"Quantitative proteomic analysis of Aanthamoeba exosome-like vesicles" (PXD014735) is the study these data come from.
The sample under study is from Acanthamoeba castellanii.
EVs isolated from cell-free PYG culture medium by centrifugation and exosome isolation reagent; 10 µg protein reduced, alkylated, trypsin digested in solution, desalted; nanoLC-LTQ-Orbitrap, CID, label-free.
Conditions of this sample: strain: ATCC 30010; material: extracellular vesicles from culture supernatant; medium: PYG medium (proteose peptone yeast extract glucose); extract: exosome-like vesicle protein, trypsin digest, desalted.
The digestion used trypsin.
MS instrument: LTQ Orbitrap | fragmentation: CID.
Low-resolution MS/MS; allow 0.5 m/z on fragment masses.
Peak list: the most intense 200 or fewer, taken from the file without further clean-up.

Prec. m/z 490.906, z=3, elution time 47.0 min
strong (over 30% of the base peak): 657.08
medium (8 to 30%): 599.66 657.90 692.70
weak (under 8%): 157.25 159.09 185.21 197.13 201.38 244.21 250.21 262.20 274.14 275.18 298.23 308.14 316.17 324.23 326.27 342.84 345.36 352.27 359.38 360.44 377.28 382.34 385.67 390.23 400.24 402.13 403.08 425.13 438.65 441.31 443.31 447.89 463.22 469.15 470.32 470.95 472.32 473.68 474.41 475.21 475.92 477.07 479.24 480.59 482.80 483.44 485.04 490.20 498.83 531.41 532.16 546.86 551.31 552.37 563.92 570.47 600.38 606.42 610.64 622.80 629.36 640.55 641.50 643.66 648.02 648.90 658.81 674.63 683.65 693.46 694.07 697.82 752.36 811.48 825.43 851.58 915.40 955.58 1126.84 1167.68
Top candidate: SADAWEHWEVIK, probability 0.99
Modifications: none | Elemental formula: C68H95N17O20 | Theoretical neutral mass: 1469.6939 Da | Matched intensity: 57% | Protein: Fascin subfamily protein (ACA1_234030, L8H129) | Protein's organism: Acanthamoeba castellanii | Peptide ends: one end was not made by the enzyme | Residues the ladder does not order: W5-K12
Identified fragments: 274.14 (b3), 563.92 (y8^2), 599.66 (y9^2), 657.08 (y10^2), 692.70 (y11^2)